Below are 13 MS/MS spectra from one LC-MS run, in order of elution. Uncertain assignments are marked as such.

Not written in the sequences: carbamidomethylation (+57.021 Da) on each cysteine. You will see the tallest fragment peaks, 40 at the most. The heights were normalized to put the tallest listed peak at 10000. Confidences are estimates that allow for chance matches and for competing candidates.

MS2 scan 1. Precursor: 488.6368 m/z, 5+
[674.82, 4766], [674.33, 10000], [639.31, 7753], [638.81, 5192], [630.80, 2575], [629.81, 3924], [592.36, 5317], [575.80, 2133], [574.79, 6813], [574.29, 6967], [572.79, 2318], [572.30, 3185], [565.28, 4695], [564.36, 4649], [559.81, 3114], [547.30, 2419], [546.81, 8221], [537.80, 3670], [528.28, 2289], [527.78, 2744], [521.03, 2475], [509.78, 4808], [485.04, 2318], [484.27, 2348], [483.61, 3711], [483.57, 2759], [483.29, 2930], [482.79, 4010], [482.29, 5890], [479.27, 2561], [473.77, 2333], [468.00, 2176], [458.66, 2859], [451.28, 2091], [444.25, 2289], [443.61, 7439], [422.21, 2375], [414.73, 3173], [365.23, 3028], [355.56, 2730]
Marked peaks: 674.33 -> b14(2+)
Candidate: AVNMAGSVSSAWVSERTGESAPVF 60%

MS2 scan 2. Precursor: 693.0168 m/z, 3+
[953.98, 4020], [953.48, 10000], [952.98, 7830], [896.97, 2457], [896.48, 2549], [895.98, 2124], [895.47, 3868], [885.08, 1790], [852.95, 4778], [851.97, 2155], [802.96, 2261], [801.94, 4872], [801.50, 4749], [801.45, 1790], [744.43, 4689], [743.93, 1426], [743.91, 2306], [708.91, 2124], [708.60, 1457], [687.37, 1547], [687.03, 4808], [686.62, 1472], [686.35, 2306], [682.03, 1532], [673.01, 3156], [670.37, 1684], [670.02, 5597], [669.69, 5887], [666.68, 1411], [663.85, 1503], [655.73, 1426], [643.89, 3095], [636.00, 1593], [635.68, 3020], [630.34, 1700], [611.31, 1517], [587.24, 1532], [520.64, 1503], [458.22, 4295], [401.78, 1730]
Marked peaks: no assignments
Candidate: unassigned

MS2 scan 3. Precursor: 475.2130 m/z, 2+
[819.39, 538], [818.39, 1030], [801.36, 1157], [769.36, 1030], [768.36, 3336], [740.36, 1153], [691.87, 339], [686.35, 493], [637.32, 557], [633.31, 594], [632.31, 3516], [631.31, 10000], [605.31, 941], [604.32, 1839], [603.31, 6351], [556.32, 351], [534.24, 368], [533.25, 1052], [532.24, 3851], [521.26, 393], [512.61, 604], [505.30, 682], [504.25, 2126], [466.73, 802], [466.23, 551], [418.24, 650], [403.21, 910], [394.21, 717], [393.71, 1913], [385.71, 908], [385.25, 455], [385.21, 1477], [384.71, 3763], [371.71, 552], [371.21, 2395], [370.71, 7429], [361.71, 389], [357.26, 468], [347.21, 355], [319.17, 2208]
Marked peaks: 319.17 -> y2 | 418.24 -> y3 | 818.39 -> y6 | 403.21 -> b3 | 532.24 -> b4 | 631.31 -> b5 | 768.36 -> b6 | 384.71 -> b6(2+) | 686.35 -> y5-NH3 | 801.36 -> y6-NH3 | 385.21 -> b3-H2O | 504.25 -> a4 | 740.36 -> a6 | 466.23 -> parent-H2O(2+) | 533.25 -> b4 iso1 | 632.31 -> b5 iso1 | 769.36 -> b6 iso1 | 819.39 -> y6 iso1
Candidate: MDREVHY 90%

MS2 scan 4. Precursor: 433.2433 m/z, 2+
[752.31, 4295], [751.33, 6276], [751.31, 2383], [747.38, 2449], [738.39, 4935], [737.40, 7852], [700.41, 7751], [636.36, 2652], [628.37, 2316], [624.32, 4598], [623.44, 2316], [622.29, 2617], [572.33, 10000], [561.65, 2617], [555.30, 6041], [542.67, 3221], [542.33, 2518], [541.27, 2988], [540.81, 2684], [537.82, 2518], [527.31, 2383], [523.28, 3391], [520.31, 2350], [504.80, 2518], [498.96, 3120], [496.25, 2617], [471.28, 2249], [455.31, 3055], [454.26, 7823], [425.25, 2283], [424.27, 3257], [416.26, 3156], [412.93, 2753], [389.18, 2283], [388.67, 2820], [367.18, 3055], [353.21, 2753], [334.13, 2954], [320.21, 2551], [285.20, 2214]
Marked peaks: no assignments
Candidate: unassigned

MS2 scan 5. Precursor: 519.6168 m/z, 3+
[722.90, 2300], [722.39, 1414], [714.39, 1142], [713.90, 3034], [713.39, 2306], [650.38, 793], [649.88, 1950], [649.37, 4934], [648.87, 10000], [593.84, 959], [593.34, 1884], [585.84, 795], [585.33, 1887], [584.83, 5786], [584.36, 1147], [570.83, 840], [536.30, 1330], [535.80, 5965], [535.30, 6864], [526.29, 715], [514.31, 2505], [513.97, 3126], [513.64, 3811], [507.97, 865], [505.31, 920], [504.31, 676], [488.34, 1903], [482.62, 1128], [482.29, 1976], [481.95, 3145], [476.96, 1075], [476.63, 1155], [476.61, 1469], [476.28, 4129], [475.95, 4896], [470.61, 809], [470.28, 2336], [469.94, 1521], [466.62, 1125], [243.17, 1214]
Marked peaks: no assignments
Candidate: unknown

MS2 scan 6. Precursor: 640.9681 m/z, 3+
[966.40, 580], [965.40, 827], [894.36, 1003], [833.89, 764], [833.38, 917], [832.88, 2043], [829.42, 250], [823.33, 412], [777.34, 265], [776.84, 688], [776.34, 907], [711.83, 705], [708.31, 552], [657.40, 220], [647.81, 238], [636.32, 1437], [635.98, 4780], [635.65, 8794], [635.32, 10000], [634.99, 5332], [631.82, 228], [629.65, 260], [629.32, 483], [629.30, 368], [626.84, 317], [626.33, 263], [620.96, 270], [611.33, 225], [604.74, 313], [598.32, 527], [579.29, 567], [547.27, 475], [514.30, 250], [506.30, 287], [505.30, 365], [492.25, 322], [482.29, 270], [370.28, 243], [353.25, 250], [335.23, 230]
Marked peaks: no assignments
Candidate: unassigned

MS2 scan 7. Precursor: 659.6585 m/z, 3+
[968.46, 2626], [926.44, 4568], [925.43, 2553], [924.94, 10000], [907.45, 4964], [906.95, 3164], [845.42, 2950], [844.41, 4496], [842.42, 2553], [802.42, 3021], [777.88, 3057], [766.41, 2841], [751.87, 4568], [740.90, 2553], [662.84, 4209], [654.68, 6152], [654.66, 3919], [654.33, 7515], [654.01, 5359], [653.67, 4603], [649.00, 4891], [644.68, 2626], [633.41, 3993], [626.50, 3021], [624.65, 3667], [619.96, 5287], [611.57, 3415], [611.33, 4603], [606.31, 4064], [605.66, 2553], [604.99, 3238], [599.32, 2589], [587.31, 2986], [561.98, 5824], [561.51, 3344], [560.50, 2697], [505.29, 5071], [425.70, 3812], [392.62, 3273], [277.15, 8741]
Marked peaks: 766.41 -> y6 | 505.29 -> y8(2+) | 924.94 -> y15(2+) | 968.46 -> b8 | 606.31 -> b10(2+) | 662.84 -> b11(2+) | 777.88 -> b13(2+)
Candidate: KYFGKNDDDKLTEKEF 95%

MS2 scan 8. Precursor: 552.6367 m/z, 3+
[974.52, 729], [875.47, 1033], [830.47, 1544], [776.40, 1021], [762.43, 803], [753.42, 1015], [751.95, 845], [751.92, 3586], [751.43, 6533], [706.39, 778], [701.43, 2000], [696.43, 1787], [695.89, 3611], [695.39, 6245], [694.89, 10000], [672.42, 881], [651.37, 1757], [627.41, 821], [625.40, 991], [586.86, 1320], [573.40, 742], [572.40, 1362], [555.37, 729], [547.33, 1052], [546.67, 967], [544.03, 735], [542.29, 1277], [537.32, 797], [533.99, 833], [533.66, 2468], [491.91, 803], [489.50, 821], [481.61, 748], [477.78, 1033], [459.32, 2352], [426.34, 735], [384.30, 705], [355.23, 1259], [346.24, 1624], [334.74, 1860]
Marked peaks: 776.40 -> y6 | 875.47 -> y7 | 974.52 -> y8 | 537.32 -> y9(2+) | 586.86 -> y10(2+) | 651.37 -> y11(2+) | 694.89 -> y12(2+) | 751.43 -> y13(2+) | 533.99 -> y14(3+) | 355.23 -> b4 | 555.37 -> a6 | 546.67 -> parent-H2O(3+)
Candidate: GPISEVVVVKDRETQ 90%

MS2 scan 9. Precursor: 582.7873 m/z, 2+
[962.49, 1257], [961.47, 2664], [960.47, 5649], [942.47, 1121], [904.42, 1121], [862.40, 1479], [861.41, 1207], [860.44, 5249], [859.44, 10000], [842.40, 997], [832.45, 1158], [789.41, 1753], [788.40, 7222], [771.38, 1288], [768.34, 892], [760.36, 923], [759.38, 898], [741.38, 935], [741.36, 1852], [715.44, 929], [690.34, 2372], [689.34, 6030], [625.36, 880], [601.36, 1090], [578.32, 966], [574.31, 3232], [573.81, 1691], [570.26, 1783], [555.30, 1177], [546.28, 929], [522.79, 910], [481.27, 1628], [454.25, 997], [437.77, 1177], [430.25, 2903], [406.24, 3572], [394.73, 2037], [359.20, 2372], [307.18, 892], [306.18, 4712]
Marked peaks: 306.18 -> y2 | 759.38 -> y7 | 406.24 -> b3 | 689.34 -> b6 | 788.40 -> b7 | 859.44 -> b8 | 960.47 -> b9 | 359.20 -> y3-H2O | 741.36 -> y7-H2O | 904.42 -> y8-H2O | 601.36 -> b5-NH3 | 771.38 -> b7-NH3 | 842.40 -> b8-NH3 | 942.47 -> b9-H2O | 760.36 -> a7 | 573.81 -> parent-H2O(2+) | 690.34 -> b6 iso1 | 789.41 -> b7 iso1 | 860.44 -> b8 iso1 | 961.47 -> b9 iso1
Candidate: NKYPDAVATW 95%

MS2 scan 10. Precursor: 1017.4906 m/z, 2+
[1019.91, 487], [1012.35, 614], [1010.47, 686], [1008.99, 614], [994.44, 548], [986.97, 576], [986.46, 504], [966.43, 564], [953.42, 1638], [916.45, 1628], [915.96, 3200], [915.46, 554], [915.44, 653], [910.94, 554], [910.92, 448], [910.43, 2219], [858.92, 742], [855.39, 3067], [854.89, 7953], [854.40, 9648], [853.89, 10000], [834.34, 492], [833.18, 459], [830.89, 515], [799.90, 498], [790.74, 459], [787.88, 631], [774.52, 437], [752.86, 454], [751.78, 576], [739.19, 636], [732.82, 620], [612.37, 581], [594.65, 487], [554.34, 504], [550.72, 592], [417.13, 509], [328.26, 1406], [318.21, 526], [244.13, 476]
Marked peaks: no assignments
Candidate: no confident match

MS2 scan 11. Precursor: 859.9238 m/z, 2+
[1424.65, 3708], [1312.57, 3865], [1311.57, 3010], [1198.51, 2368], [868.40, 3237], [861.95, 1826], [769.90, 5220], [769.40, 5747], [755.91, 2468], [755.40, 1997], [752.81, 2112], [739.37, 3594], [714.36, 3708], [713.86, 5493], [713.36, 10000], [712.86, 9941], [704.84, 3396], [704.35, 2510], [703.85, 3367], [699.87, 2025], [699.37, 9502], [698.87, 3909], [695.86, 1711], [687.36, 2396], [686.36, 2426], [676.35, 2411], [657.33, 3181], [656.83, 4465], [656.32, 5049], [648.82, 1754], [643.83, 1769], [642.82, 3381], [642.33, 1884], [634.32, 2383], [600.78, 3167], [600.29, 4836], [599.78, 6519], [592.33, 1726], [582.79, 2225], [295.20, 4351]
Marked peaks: 295.20 -> y2 | 592.33 -> b4 | 739.37 -> b5 | 868.40 -> b6 | 1198.51 -> b9 | 599.78 -> b9(2+) | 1311.57 -> b10 | 656.32 -> b10(2+) | 1424.65 -> b11 | 712.86 -> b11(2+) | 769.40 -> b12(2+)
Candidate: WKNYFENTDILIY 98%

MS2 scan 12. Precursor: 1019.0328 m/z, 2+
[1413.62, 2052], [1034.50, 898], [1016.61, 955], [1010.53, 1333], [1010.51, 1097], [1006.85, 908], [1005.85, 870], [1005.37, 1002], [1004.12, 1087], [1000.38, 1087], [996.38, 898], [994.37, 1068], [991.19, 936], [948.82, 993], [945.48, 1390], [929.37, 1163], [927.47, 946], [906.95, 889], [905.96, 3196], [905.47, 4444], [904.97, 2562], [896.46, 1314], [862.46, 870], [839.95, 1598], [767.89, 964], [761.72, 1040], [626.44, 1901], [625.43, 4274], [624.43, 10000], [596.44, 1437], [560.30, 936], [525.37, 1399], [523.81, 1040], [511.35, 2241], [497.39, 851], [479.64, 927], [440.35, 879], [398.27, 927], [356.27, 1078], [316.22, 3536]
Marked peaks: 316.22 -> y3 | 1413.62 -> y13 | 905.96 -> y17(2+) | 525.37 -> b5 | 624.43 -> b6 | 904.97 -> b17(2+) | 440.35 -> a4 | 497.39 -> a5 | 596.44 -> a6 | 625.43 -> b6 iso1
Candidate: LLQLGVPVNDKDDAGWSPL 90%

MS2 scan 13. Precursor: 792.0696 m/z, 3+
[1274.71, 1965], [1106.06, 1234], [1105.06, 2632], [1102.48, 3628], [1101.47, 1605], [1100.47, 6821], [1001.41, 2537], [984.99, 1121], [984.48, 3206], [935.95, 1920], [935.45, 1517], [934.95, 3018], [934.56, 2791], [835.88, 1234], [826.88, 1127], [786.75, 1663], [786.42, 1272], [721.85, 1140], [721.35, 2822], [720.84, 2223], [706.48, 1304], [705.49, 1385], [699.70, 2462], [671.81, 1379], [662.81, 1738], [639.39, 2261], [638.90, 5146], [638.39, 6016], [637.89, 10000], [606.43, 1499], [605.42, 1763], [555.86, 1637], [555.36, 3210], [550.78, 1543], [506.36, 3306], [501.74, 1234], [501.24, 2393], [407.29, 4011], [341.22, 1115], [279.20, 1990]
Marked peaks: no assignments
Candidate: no peptide assigned

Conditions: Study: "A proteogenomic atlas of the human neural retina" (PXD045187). The sample was taken from Homo sapiens. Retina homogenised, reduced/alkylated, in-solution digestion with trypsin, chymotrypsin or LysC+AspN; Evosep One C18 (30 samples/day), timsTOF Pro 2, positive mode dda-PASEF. Recorded for this sample: material: neural retina; clinical group: healthy (no visual impairment). Proteolysis was carried out with chymotrypsin. Source instrument: timsTOF Pro 2. Low-resolution MS/MS; allow 0.5 m/z on fragment masses.